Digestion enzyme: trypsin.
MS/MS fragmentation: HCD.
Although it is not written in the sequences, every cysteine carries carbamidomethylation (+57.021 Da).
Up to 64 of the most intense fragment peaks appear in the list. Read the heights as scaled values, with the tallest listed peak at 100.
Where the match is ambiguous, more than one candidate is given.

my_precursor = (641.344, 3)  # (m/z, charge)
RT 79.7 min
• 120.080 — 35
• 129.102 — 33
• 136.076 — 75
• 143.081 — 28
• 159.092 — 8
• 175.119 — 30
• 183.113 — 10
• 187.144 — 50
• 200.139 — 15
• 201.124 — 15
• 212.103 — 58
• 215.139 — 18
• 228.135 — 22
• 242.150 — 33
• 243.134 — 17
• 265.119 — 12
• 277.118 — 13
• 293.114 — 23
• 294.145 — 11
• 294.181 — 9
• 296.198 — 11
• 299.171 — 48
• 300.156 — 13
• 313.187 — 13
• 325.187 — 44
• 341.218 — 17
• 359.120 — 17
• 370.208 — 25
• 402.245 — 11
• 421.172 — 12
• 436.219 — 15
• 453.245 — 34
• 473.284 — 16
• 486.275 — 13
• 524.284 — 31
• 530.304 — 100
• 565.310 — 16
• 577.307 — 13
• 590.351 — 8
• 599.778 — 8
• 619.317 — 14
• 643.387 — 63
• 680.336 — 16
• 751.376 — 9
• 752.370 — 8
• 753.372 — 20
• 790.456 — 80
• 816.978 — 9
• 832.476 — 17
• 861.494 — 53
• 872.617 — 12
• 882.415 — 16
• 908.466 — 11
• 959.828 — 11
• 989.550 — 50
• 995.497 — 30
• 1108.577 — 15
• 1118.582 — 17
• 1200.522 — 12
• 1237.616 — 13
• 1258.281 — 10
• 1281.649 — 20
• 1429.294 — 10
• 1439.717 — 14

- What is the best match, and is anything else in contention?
  1. [Carbamyl]-VVGALSAYEQAFLGAVQR (99%)

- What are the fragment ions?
  175.12 (y1), 402.25 (y3), 473.28 (y4), 530.30 (y5), 643.39 (y6), 790.46 (y7), 861.49 (y8), 989.55 (y9), 1281.65 (y11), 1439.72 (y13), 143.08 (b1), 242.15 (b2), 299.17 (b3), 370.21 (b4), 183.11 (internal LS-H2O), 200.14 (internal VQ-CO), 201.12 (internal LS), 228.14 (internal VQ), 265.12 (internal YE-CO), 293.11 (internal YE), 341.22 (internal VGAL), 421.17 (internal YEQ), 120.08 (immonium F), 136.08 (immonium Y)

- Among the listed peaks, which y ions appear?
  y1, y3, y4, y5, y6, y7, y8, y9, y11 and y13.